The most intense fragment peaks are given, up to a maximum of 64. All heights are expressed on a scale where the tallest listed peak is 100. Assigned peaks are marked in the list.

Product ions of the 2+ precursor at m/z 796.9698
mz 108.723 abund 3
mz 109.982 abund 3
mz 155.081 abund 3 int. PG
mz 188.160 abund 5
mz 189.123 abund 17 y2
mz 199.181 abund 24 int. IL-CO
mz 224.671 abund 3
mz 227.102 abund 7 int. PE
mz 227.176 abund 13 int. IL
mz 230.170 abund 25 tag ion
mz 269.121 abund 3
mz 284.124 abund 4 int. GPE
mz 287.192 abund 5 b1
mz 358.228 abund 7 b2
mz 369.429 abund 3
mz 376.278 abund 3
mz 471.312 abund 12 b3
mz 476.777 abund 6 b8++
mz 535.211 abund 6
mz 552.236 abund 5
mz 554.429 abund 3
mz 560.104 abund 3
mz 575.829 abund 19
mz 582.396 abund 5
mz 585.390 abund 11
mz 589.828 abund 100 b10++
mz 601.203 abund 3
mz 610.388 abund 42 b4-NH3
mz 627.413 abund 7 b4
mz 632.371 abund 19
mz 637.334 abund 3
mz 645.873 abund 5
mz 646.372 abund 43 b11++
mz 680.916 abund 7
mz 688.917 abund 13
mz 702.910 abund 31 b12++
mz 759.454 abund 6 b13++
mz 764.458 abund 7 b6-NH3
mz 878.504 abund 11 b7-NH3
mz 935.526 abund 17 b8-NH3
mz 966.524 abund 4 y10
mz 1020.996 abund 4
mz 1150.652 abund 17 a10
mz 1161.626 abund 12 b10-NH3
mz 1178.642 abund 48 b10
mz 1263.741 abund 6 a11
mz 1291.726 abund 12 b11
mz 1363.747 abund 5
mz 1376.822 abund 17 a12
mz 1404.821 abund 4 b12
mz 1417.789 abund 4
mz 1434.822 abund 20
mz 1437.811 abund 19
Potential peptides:
  [+229.1629]-GALRPGNGPEILLG | 99%
PTMs: a TMT 6/10/11-plex tag on the N-terminus | Formula: C68[13C]4H122N19[15N]O20 | Explained intensity: 74% | Backbone bonds with an ion: 9 of 13 | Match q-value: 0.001 | From protein: BMP-2-inducible protein kinase (BMP2K, Q9NSY1) | Observed mass: 1591.925 Da

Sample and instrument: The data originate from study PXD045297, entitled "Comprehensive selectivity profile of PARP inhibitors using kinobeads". Sample organism: Homo sapiens. The sample: material: lysate mix of HEK293, K-562, HepG2 cells and placenta; method: kinobeads pull-down, TMT labelled. The protease used was trypsin.